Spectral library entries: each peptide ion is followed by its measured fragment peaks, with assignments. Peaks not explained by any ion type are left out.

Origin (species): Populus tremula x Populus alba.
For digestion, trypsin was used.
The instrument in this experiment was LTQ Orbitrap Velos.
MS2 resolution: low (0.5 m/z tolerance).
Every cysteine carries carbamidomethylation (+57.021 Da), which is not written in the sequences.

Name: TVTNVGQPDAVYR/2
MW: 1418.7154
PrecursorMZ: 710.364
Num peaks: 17
302.1 52 b3
398.3 56 b4-18
487.4 79 a5
497.3 94 b5-18
508.3 85 y4
515.3 280 b5
572.3 74 b6
601.5 94 y11-18^2
610.5 413 y11^2
700.6 470 b7
701.5 999 prec-18^2
720.4 721 y6
848.5 104 y7
905.5 740 y8
906.5 327 y8 isotope
1004.6 59 y9
1219.7 60 y11
Assignment confidence: confident